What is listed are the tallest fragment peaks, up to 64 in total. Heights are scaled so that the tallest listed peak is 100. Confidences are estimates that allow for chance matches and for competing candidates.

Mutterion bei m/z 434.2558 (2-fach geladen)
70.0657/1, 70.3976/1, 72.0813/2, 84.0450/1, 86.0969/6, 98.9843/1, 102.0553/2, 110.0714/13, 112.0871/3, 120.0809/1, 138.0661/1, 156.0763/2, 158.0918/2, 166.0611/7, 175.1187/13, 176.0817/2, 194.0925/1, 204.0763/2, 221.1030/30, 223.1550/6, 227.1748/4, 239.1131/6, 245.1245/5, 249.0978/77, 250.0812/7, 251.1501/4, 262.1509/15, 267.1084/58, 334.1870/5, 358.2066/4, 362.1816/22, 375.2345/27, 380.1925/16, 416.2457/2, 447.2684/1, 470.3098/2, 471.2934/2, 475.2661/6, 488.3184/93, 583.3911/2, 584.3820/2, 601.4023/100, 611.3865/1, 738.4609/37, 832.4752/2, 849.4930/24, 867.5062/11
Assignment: EHILLSR [confident]
Modified residues: none; Theoretical neutral mass: 866.4974 Da; Precursor error: -0.4 ppm; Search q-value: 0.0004; From protein: Elongation factor Tu (tufA, P09591); Residues: 118-124; Species: Pseudomonas aeruginosa; Neutral mass: 866.497 Da; Stretches of unproven order: none
What each peak is: 84.0450 (Imm-E-H2O), 86.0969 (Imm-L/I), 102.0553 (a1+), 110.0714 (Imm-H), 112.0871 (Imm-R-NH3), 158.0918 (y1-NH3+), 175.1187 (y1+), 223.1550 (internal HI-CO), 227.1748 (internal IL), 239.1131 (a2+), 245.1245 (y2-NH3+), 249.0978 (b2-H2O+), 251.1501 (internal HI), 262.1509 (y2+), 267.1084 (b2+), 358.2066 (y3-NH3+), 362.1816 (b3-H2O+), 375.2345 (y3+), 380.1925 (b3+), 470.3098 (y4-H2O+), 471.2934 (y4-NH3+), 475.2661 (b4-H2O+), 488.3184 (y4+), 583.3911 (y5-H2O+), 584.3820 (y5-NH3+), 601.4023 (y5+), 738.4609 (y6+), 867.5062 (precursor+)

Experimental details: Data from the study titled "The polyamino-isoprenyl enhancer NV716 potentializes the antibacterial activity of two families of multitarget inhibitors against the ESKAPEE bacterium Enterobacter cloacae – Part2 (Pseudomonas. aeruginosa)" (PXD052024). Derived from Pseudomonas aeruginosa BWHPSA046. Sample details: strain: PAO1; material: total cell lysate; extract: streptavidin enrichment of desthiobiotin-clicked proteins. Digest: trypsin. Mass spectrometer used: Q Exactive Plus. These are deconvoluted peaks, so an ion of higher charge, the precursor included, can appear at its 1+ m/z.